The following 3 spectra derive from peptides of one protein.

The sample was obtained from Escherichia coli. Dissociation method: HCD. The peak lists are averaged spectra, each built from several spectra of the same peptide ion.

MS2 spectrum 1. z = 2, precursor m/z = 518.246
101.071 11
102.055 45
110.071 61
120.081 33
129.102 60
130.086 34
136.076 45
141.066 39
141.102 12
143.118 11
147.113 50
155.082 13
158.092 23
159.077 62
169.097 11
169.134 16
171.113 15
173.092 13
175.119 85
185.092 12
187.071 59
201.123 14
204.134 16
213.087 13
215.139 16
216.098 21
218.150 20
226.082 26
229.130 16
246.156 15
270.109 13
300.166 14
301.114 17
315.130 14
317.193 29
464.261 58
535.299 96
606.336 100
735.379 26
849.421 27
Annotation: y1 = 175.12; y2 = 246.16; y3 = 317.19; y4 = 464.26; y5 = 535.30; y6 = 606.34; y7 = 735.38; y8 = 849.42; b2 = 187.07; b3 = 301.11; y1-NH3 = 158.09; y2-NH3 = 229.13; y3-NH3 = 300.17; a2 = 159.08; int NEA = 315.13; Imm-E = 102.06; Imm-F = 120.08
Candidate peptides:
  GENEAAFAAR - almost certain

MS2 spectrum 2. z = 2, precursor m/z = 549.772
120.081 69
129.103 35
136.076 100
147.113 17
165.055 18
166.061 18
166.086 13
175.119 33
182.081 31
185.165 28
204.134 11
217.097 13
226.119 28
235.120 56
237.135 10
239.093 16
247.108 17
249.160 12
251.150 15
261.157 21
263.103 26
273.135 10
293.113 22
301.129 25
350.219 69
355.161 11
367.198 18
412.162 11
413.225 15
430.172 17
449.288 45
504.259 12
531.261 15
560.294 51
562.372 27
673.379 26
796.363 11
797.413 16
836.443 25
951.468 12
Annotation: y1 = 175.12; y3 = 413.23; y4 = 560.29; y5 = 673.38; y6 = 836.44; y7 = 951.47; b2 = 263.10; Imm-F = 120.08; Imm-Y = 136.08
Candidate peptides:
  FDYLFTHR - almost certain

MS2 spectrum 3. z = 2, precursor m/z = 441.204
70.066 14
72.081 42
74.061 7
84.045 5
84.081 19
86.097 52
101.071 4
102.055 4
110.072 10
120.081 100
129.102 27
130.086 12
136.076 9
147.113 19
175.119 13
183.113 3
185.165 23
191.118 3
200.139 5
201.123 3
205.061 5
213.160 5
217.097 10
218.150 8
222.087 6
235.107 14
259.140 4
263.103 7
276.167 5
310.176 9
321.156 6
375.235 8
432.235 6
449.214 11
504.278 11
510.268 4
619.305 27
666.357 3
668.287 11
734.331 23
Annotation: y1 = 175.12; y2 = 276.17; y3 = 375.24; y4 = 504.28; y5 = 619.31; y6 = 734.33; b2 = 263.10; y2-NH3 = 259.14; a2 = 235.11; int VT-H2O = 183.11; int VT = 201.12; Imm-V = 72.08; Imm-T = 74.06; Imm-E-H2O = 84.05; Imm-E = 102.06; Imm-F = 120.08
Candidate peptides:
  FDDEVTR - almost certain

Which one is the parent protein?
Exodeoxyribonuclease I (sbcB, P04995).

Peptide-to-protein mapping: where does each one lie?
GENEAAFAAR (78-87), FDDEVTR (107-113), FDYLFTHR (205-212).

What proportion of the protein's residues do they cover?
The sequence coverage is 25 of 475 residues, equal to 5%.